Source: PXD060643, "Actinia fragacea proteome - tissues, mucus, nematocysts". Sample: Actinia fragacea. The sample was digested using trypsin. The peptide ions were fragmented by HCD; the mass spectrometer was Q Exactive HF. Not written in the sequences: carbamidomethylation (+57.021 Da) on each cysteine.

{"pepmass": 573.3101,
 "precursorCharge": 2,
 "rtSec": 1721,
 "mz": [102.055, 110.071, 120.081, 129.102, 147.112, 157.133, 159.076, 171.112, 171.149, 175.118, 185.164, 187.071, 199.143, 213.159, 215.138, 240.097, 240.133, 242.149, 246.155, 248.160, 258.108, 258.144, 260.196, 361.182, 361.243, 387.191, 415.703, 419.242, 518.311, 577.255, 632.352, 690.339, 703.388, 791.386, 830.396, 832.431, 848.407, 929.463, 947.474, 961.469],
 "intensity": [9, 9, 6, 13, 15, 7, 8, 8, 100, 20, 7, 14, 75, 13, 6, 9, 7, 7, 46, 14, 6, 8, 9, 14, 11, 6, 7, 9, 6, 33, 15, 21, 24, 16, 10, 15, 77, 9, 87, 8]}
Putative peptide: VVVGTITDDAR 0.99
Intensity explained: 72%; Bond coverage: 8 of 10; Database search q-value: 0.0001; Protein match: 60S ribosomal protein L18-like (LOC116304908, A0A6P8IWZ8); Protein positions: 81-91; Neutral mass: 1144.606 Da
Matched peaks:
* 175.118 = y1
* 246.155 = y2
* 361.182 = y3
* 577.255 = y5
* 690.339 = y6
* 791.386 = y7
* 848.407 = y8
* 947.474 = y9
* 199.143 = b2
* 387.191 = y7-H2O 2+
* 830.396 = y8-H2O
* 415.703 = y8-H2O 2+
* 929.463 = y9-H2O
* 171.149 = a2
* 159.076 = int. GT
* 187.071 = int. DA
* 215.138 = int. TI
* 240.133 = int. VGT-H2O
* 258.144 = int. VGT